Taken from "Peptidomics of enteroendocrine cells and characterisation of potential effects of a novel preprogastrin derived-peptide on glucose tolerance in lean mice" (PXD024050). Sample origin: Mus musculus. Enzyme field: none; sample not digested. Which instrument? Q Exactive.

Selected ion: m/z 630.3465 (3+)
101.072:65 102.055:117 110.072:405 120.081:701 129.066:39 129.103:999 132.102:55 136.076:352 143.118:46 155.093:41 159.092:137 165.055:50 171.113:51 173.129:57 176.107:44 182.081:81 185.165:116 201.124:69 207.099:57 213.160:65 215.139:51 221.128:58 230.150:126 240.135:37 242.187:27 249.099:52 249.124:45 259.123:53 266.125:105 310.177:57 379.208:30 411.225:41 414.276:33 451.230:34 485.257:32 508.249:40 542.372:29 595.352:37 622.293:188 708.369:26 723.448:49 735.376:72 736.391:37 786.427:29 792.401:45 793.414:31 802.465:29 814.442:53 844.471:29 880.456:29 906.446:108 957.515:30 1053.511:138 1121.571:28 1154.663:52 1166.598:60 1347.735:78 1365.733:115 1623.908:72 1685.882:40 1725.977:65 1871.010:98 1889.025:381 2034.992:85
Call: HQLENIGNFIKAITKY (confidence 0.99)
Mods: none
Calculated mass: 1888.0207 Da
Cleavages seen: 14 of 15
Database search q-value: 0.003
From protein: Calponin-1 (Cnn1, Q08091)
Precursor neutral mass: 1888.018 Da
Order not shown by the fragments: H1-Q2
Peaks accounted for:
120.081,F immonium
110.072,H immonium
1889.025,parent
136.076,Y immonium
622.293,b5
1053.511,b9
230.150,int. TK
102.055,E immonium
1365.733,b12
906.446,b8
266.125,b2
182.081,y1
1347.735,b12-H2O
735.376,b6
1623.908,y14
101.072,Q immonium
1166.598,b10
310.177,y2
249.099,b2-NH3
1154.663,y10
171.113,int. IG
215.139,int. IT
723.448,y6
143.118,int. IG-CO
792.401,b7
411.225,y3
508.249,b4
595.352,y5
379.208,b3
242.187,int. IK